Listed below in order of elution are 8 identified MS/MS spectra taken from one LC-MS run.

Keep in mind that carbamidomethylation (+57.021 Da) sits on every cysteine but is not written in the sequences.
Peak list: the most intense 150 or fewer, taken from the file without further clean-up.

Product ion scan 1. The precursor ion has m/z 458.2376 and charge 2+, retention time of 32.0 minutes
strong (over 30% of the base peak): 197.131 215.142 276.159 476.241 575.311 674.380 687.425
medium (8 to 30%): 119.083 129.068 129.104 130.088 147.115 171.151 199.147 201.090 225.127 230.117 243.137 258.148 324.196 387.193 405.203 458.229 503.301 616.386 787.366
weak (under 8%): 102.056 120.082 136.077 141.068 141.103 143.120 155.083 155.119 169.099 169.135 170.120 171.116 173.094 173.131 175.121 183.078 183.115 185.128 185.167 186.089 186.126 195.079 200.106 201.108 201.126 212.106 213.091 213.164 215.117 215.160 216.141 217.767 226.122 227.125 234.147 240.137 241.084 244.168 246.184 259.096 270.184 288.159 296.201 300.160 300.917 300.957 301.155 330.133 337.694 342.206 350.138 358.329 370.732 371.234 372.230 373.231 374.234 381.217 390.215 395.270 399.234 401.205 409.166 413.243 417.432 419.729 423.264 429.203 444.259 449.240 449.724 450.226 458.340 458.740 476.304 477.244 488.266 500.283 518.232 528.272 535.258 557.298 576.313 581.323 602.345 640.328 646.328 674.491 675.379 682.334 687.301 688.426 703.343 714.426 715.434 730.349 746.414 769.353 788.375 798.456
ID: KGSFDFSK
Confidence: fairly high
Lower-ranked matches: none found
Theoretical neutral mass: 914.4498 Da
Fragment ions: 120.082 imm F, 129.104 y1-H2O, 130.088 y1-NH3, 147.115 y1, 169.099 b2-NH3, 186.126 b2, 234.147 y2, 381.217 y3, 449.724 precursor-NH3²⁺, 450.226 precursor-NH3²⁺ iso1, 518.232 b5-NH3, 535.258 b5, 682.334 b6, 730.349 y6, 769.353 b7, 787.366 y7, 788.375 y7 iso1
Probably mixed in: TQAILNTR, charge 2, m/z 458.77; its peaks: 175.121 y1, 230.117 b2, 301.155 b3, 390.215 y3, 503.301 y4, 616.386 y5, 687.425 y6

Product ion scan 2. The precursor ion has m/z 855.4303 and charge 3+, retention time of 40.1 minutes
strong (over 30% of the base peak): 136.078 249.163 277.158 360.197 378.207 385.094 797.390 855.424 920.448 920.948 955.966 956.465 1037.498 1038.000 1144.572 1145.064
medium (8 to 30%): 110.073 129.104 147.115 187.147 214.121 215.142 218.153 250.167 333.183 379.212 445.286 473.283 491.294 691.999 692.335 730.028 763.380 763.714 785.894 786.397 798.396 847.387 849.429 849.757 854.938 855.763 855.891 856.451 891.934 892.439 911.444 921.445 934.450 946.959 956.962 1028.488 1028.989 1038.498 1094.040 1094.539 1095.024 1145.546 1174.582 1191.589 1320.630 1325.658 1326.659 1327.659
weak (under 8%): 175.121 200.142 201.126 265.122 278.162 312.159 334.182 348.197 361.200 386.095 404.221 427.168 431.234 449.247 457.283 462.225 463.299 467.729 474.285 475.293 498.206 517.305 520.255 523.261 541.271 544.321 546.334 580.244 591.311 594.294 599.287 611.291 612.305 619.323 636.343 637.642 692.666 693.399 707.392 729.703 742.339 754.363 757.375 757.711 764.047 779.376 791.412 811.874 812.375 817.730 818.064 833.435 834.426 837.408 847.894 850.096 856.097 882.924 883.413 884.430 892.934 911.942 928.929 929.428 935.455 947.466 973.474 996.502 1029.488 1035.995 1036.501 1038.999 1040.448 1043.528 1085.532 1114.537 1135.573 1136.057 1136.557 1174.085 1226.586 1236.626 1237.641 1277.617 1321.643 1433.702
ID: LYTIYAGPDHIEGTVHPTHEDAK
Confidence: high
Lower-ranked matches: none found
Theoretical neutral mass: 2563.2343 Da
Fragment ions: 110.073 imm H, 129.104 y1-H2O, 136.078 imm Y, 147.115 y1, 187.147 internal-TI-CO, 200.142 y2-H2O, 201.126 y2-NH3, 215.142 internal-TI, 218.153 y2, 249.163 a2, 250.167 a2 iso1, 265.122 internal-YT, 277.158 b2, 278.162 b2 iso1, 333.183 y3, 348.197 internal-IYA, 360.197 b3-H2O, 361.200 b3-H2O iso1, 378.207 b3, 379.212 b3 iso1, 449.247 internal-TIYA, 462.225 y4, 463.299 a4, 467.729 y8²⁺, 473.283 b4-H2O, 474.285 b4-H2O iso1, 491.294 b4, 541.271 internal-YTIY, 580.244 internal-PTHED, 599.287 y5, 636.343 b5-H2O, 707.392 b6-H2O, 757.375 b14-H2O²⁺, 763.380 y21³⁺, 763.714 y21³⁺ iso1, 764.047 y21³⁺ iso2, 779.376 y7-H2O, 785.894 y14²⁺, 786.397 y14²⁺ iso1, 797.390 y7, 798.396 y7 iso1, 817.730 y22³⁺, 818.064 y22³⁺ iso1, 849.429 precursor-H2O³⁺, 849.757 precursor-H2O³⁺ iso1, 850.096 precursor-H2O³⁺ iso2, 855.424 precursor³⁺, 855.763 precursor³⁺ iso1, 856.097 precursor³⁺ iso2, 882.924 y16-H2O²⁺, 891.934 y16²⁺, 892.439 y16²⁺ iso1, 892.934 y16²⁺ iso2, 911.444 y17-H2O²⁺, 911.942 y17-H2O²⁺ iso1, 920.448 y17²⁺, 920.948 y17²⁺ iso1, 921.445 y17²⁺ iso2, 934.450 y8, 935.455 y8 iso1, 946.959 y18-H2O²⁺, 947.466 y18-H2O²⁺ iso1, 955.966 y18²⁺, 956.465 y18²⁺ iso1, 956.962 y18²⁺ iso2, 1028.488 y19-H2O²⁺, 1028.989 y19-H2O²⁺ iso1, 1029.488 y19-H2O²⁺ iso2, 1037.498 y19²⁺, 1038.000 y19²⁺ iso1, 1038.498 y19²⁺ iso2, 1038.999 y19²⁺ iso3, 1085.532 y20-NH3²⁺, 1094.040 y20²⁺, 1094.539 y20²⁺ iso1, 1136.057 y21-NH3²⁺, 1136.557 y21-NH3²⁺ iso1, 1144.572 y21²⁺, 1145.064 y21²⁺ iso1, 1191.589 y11, 1320.630 y12, 1321.643 y12 iso1

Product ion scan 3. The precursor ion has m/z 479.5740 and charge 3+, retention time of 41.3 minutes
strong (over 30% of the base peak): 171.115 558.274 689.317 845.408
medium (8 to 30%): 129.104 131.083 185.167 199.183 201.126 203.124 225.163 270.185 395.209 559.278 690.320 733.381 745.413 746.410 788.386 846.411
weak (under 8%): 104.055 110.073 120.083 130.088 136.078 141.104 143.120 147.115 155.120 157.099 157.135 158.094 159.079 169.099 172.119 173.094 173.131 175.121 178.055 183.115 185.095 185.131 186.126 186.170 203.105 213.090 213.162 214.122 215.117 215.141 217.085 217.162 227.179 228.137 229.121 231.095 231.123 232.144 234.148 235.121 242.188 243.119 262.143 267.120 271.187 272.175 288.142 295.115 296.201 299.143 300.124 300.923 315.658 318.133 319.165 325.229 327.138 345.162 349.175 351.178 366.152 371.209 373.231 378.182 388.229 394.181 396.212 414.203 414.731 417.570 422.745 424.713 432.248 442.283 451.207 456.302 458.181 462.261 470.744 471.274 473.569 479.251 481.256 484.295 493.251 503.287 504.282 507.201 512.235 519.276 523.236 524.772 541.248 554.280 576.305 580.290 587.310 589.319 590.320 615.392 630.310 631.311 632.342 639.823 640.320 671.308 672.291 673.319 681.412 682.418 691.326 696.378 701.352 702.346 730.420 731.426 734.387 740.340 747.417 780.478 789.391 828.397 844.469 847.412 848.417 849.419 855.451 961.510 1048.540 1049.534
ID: SATESLFAHVCSK
Confidence: fairly high
Lower-ranked matches: none found
Theoretical neutral mass: 1435.6766 Da
Fragment ions: 110.073 imm H, 120.083 imm F, 129.104 y1-H2O, 130.088 y1-NH3, 131.083 a2, 147.115 y1, 159.079 b2, 234.148 y2, 315.658 y5²⁺, 351.178 y6²⁺, 394.181 y3, 424.713 y7²⁺, 473.569 precursor-H2O³⁺, 481.256 y8²⁺, 493.251 y4, 524.772 y9²⁺, 580.290 y10-H2O²⁺, 630.310 y5, 631.311 y5 iso1, 639.823 y11²⁺, 640.320 y11²⁺ iso1, 701.352 y6, 848.417 y7, 849.419 y7 iso1, 961.510 y8, 1048.540 y9, 1049.534 y9 iso1
Probably mixed in: IGVMYYGR, charge 2, m/z 479.75; its peaks: 171.115 b2, 175.121 y1, 232.144 y2, 270.185 b3, 395.209 y3, 558.274 y4, 689.317 y5, 788.386 y6, 845.408 y7

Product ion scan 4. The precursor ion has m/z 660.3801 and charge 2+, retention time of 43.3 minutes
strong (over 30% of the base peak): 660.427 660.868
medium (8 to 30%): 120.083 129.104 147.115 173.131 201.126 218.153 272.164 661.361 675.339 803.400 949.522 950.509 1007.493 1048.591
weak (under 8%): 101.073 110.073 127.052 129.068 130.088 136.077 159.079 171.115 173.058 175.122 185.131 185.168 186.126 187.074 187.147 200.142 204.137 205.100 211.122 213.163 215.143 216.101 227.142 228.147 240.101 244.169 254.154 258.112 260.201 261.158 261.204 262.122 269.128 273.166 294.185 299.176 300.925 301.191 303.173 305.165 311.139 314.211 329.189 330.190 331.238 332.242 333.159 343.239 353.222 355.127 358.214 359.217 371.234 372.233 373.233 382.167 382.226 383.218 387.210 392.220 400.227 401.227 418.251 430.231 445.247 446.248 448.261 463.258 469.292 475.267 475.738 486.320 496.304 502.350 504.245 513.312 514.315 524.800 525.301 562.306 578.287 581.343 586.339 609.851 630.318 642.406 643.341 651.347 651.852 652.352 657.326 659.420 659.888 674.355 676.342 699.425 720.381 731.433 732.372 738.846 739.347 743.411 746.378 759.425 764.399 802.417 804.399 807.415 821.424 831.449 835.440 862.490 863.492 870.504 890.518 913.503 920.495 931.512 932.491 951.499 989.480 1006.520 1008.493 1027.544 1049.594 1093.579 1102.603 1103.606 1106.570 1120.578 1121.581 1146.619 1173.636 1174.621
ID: TGLVSYLRPDAK
Confidence: high
Lower-ranked matches: none found
Theoretical neutral mass: 1318.7245 Da
Fragment ions: 129.104 y1-H2O, 130.088 y1-NH3, 136.077 imm Y, 147.115 y1, 159.079 b2, 200.142 y2-H2O, 201.126 y2-NH3, 218.153 y2, 244.169 a3, 254.154 b3-H2O, 272.164 b3, 273.166 b3 iso1, 343.239 a4, 353.222 b4-H2O, 371.234 b4, 430.231 y4, 475.267 y8²⁺, 524.800 y9²⁺, 525.301 y9²⁺ iso1, 581.343 y10²⁺, 586.339 y5, 609.851 y11²⁺, 699.425 y6, 862.490 y7, 863.492 y7 iso1, 890.518 b8, 931.512 y8-H2O, 932.491 y8-NH3, 949.522 y8, 1048.591 y9, 1049.594 y9 iso1, 1102.603 b10, 1103.606 b10 iso1, 1173.636 b11

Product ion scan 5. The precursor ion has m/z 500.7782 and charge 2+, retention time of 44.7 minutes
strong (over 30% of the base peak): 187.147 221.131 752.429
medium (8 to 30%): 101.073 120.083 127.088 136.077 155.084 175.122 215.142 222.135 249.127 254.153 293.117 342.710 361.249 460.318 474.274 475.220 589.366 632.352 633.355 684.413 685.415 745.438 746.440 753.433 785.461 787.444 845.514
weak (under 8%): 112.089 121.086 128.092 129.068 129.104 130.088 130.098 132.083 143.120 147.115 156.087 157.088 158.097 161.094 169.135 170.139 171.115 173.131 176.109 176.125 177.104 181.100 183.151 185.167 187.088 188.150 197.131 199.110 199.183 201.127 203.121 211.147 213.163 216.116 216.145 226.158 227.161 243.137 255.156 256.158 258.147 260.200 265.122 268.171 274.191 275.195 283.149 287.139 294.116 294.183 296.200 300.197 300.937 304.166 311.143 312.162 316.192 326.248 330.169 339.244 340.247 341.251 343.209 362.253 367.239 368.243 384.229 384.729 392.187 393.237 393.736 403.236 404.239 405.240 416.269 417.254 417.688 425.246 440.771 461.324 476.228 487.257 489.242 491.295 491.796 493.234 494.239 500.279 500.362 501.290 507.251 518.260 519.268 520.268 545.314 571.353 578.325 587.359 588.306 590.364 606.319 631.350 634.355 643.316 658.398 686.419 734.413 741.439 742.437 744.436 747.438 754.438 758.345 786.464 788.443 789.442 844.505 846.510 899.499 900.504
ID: TFYEVTIK
Confidence: high
Lower-ranked matches: none found
Theoretical neutral mass: 999.5277 Da
Fragment ions: 120.083 imm F, 121.086 imm F iso1, 129.104 y1-H2O, 130.088 y1-NH3, 136.077 imm Y, 147.115 y1, 221.131 a2, 222.135 a2 iso1, 249.127 b2, 260.200 y2, 312.162 internal-EVT-H2O, 330.169 internal-EVT, 361.249 y3, 362.253 y3 iso1, 392.187 internal-YEV, 460.318 y4, 461.324 y4 iso1, 493.234 internal-YEVT, 494.239 internal-YEVT iso1, 571.353 y5-H2O, 589.366 y5, 590.364 y5 iso1, 734.413 y6-H2O, 752.429 y6, 753.433 y6 iso1, 754.438 y6 iso2, 899.499 y7, 900.504 y7 iso1
Probably mixed in: TLEIQLER, charge 2, m/z 501.29; its peaks: 175.122 y1, 215.142 b2, 304.166 y2, 417.254 y3, 545.314 y4, 658.398 y5, 787.444 y6

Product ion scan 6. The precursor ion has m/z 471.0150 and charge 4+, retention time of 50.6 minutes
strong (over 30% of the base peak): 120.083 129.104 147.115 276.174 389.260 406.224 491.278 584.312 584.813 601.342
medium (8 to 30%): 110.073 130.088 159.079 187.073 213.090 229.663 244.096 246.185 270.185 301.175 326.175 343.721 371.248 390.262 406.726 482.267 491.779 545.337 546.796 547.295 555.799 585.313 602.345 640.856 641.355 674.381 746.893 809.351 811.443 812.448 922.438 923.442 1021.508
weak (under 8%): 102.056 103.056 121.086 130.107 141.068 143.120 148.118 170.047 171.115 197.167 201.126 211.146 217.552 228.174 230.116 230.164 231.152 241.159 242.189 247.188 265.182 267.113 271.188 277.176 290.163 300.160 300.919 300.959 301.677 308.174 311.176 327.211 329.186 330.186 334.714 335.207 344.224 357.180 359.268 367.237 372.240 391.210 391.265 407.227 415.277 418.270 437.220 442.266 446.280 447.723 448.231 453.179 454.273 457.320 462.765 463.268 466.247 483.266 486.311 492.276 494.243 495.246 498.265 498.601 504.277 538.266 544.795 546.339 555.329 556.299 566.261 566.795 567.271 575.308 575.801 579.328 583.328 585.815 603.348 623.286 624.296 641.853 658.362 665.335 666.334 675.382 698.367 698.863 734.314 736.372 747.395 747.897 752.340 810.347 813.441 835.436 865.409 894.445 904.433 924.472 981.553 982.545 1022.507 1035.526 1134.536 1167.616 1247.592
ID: FKLPDIGEGIHEGEIVK
Confidence: high
Lower-ranked matches: none found
Theoretical neutral mass: 1880.0044 Da
Fragment ions: 102.056 imm E, 110.073 imm H, 120.083 imm F, 121.086 imm F iso1, 129.104 y1-H2O, 130.088 y1-NH3, 130.107 y1-H2O iso1, 143.120 internal-IG-CO, 147.115 y1, 148.118 y1 iso1, 159.079 internal-GE-CO, 171.115 internal-IG, 187.073 internal-GE, 211.146 internal-LP, 213.090 internal-PD, 228.174 y2-H2O, 242.189 internal-KL, 244.096 internal-GEG, 246.185 y2, 247.188 y2 iso1, 267.113 internal-HE, 276.174 b2, 277.176 b2 iso1, 300.160 internal-IGE, 301.175 b5²⁺, 301.677 b5²⁺ iso1, 308.174 internal-GIH, 326.175 internal-LPD, 357.180 internal-IGEG, 359.268 y3, 371.248 b3-H2O, 389.260 b3, 390.262 b3 iso1, 391.265 b3 iso2, 406.224 y7²⁺, 406.726 y7²⁺ iso1, 407.227 y7²⁺ iso2, 437.220 internal-EGIH, 453.179 internal-HEGE, 454.273 internal-KLPD, 462.765 y8²⁺, 463.268 y8²⁺ iso1, 482.267 y9-H2O²⁺, 486.311 b4, 491.278 y9²⁺, 491.779 y9²⁺ iso1, 492.276 y9²⁺ iso2, 498.265 y14³⁺, 498.601 y14³⁺ iso1, 545.337 y5, 546.339 y5 iso1, 546.796 y10-H2O²⁺, 547.295 y10-H2O²⁺ iso1, 555.799 y10²⁺, 556.299 y10²⁺ iso1, 575.308 y11-H2O²⁺, 575.801 y11-NH3²⁺, 583.328 b5-H2O, 584.312 y11²⁺, 584.813 y11²⁺ iso1, 585.313 y11²⁺ iso2, 585.815 y11²⁺ iso3, 601.342 b5, 602.345 b5 iso1, 603.348 b5 iso2, 640.856 y12²⁺, 641.355 y12²⁺ iso1, 641.853 y12²⁺ iso2, 674.381 y6, 675.382 y6 iso1, 698.367 y13²⁺, 698.863 y13²⁺ iso1, 746.893 y14²⁺, 747.395 y14²⁺ iso1, 747.897 y14²⁺ iso2, 811.443 y7, 812.448 y7 iso1, 981.553 y9, 1167.616 y11

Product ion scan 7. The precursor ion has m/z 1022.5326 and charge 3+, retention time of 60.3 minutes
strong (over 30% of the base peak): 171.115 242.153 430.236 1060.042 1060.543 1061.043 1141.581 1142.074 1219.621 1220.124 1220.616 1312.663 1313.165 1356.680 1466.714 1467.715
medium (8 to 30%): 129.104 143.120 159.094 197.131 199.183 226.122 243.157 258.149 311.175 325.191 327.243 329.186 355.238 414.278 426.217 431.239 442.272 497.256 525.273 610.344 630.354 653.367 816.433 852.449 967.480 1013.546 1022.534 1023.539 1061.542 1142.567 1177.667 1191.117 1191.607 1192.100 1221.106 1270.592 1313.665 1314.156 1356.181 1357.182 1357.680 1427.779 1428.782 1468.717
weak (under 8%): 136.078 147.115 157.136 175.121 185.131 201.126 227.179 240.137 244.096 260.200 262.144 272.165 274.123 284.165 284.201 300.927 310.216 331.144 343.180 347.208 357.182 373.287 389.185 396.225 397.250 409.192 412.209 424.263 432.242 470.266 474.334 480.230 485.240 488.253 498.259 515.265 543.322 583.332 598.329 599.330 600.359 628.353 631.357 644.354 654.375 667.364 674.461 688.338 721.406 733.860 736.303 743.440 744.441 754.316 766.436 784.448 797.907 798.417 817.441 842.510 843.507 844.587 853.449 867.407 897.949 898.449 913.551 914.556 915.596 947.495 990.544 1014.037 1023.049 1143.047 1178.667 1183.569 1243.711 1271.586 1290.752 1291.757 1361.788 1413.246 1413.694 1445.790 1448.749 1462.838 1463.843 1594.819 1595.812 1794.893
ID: GLALSWGVYPQVAEKPVSTDDMFNLATR
Confidence: high
Lower-ranked matches: none found
Theoretical neutral mass: 3064.5328 Da
Fragment ions: 136.078 imm Y, 143.120 a2, 157.136 internal-LA-CO, 159.094 imm W, 171.115 b2, 175.121 y1, 185.131 internal-LA, 197.131 internal-PV, 201.126 internal-LS, 226.122 internal-PQ, 240.137 internal-EK-H2O, 242.153 b3, 243.157 b3 iso1, 258.149 internal-EK, 272.165 internal-ALS, 274.123 internal-SW, 284.165 internal-PVS, 311.175 internal-AEK-H2O, 325.191 internal-PQV, 327.243 a4, 329.186 internal-AEK, 331.144 internal-SWG, 343.180 internal-WGV, 347.208 y3, 355.238 b4, 389.185 internal-YPQ, 414.278 a5, 424.263 b5-H2O, 442.272 b5, 488.253 internal-VYPQ, 525.273 internal-PQVAE, 600.359 a6, 610.344 b6-H2O, 628.353 b6, 653.367 internal-PQVAEK, 654.375 internal-PQVAEK iso1, 667.364 b7-H2O, 721.406 y6, 733.860 y13²⁺, 766.436 b8-H2O, 784.448 b8, 797.907 y14²⁺, 852.449 y7, 853.449 y7 iso1, 897.949 y16²⁺, 898.449 y16²⁺ iso1, 967.480 y8, 1022.534 precursor³⁺, 1060.042 y19²⁺, 1060.543 y19²⁺ iso1, 1061.043 y19²⁺ iso2, 1061.542 y19²⁺ iso3, 1141.581 y20²⁺, 1142.074 y20²⁺ iso1, 1142.567 y20²⁺ iso2, 1191.117 y21²⁺, 1219.621 y22²⁺, 1220.124 y22²⁺ iso1, 1220.616 y22²⁺ iso2, 1270.592 y11, 1271.586 y11 iso1, 1312.663 y23²⁺, 1313.165 y23²⁺ iso1, 1313.665 y23²⁺ iso2, 1314.156 y23²⁺ iso3, 1356.181 y24²⁺, 1356.680 y24²⁺ iso1, 1357.182 y24²⁺ iso2, 1357.680 y24²⁺ iso3, 1466.714 y13, 1467.715 y13 iso1, 1468.717 y13 iso2, 1594.819 y14, 1595.812 y14 iso1, 1794.893 y16
Probably mixed in: VGDYM(ox)TAIDM(ox)AGLSLTLIK, charge 2, m/z 1022.53; its peaks: 147.115 y1, 260.200 y2, 373.287 y3, 474.334 y4, 754.316 b7, 867.407 b8, 915.596 y9, 1177.667 y11, 1290.752 y12, 1361.788 y13, 1462.838 y14

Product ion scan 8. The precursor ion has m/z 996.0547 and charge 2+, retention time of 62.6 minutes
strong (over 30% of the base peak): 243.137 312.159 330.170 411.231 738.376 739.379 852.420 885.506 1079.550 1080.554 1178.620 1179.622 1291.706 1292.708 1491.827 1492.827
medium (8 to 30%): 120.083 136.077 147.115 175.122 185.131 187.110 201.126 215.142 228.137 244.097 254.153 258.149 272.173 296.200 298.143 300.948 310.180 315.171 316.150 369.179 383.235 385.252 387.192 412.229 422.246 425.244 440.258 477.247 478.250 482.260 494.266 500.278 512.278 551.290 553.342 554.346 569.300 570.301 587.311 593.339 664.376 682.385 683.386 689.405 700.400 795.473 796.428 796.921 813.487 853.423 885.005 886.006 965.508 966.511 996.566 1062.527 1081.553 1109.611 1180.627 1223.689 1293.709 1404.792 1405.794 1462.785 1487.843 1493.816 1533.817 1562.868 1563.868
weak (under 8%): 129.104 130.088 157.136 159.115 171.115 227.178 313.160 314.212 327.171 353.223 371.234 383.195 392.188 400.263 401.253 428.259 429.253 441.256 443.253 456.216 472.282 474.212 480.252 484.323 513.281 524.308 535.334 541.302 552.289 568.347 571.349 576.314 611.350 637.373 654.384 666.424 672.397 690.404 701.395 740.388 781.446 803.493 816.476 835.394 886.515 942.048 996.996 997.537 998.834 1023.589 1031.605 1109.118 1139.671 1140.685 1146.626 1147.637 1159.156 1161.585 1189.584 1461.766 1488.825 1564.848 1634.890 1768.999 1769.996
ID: IESVASLLVNLNPETTYK
Confidence: high
Lower-ranked matches: none found
Theoretical neutral mass: 1990.0623 Da
Fragment ions: 129.104 y1-H2O, 130.088 y1-NH3, 136.077 imm Y, 147.115 y1, 159.115 internal-SV-CO, 171.115 internal-VA, 187.110 internal-SV, 201.126 internal-SL, 215.142 a2, 227.178 internal-LL, 228.137 internal-NL, 243.137 b2, 258.149 internal-SVA, 296.200 internal-SLL-H2O, 310.180 y2, 312.159 b3-H2O, 313.160 b3-H2O iso1, 314.212 internal-SLL, 330.170 b3, 371.234 internal-VASL, 385.252 internal-ASLL, 387.192 internal-ESVA, 411.231 y3, 472.282 a5, 494.266 y4-H2O, 500.278 b5, 512.278 y4, 513.281 y4 iso1, 569.300 b6-H2O, 570.301 b6-H2O iso1, 587.311 b6, 672.397 a7, 682.385 b7-H2O, 683.386 b7-H2O iso1, 700.400 b7, 738.376 y6, 739.379 y6 iso1, 740.388 y6 iso2, 795.473 b8-H2O, 813.487 b8, 835.394 y7-NH3, 852.420 y7, 853.423 y7 iso1, 965.508 y8, 966.511 y8 iso1, 1062.527 y9-NH3, 1079.550 y9, 1080.554 y9 iso1, 1081.553 y9 iso2, 1139.671 b11, 1140.685 b11 iso1, 1161.585 y10-NH3, 1178.620 y10, 1179.622 y10 iso1, 1180.627 y10 iso2, 1291.706 y11, 1292.708 y11 iso1, 1293.709 y11 iso2, 1404.792 y12, 1405.794 y12 iso1, 1462.785 b14-NH3, 1491.827 y13, 1492.827 y13 iso1, 1562.868 y14, 1563.868 y14 iso1
Probably mixed in: DAGLTASDIDEVILVGGSTR, charge 2, m/z 995.02; its peaks: 175.122 y1, 244.097 b3, 477.247 y5, 576.314 y6, 689.405 y7

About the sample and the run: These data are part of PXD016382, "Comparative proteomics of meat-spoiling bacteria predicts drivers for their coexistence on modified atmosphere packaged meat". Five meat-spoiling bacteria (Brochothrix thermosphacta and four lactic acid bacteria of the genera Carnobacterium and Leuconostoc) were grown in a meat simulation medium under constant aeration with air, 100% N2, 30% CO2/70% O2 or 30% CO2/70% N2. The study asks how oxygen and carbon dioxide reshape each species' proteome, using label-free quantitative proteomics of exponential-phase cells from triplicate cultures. The sample: material: bacterial cells; medium: meat simulation medium; time: exponential growth phase. Digested with trypsin. Mass spectrometer: Q Exactive HF-X. Fragmentation method: HCD.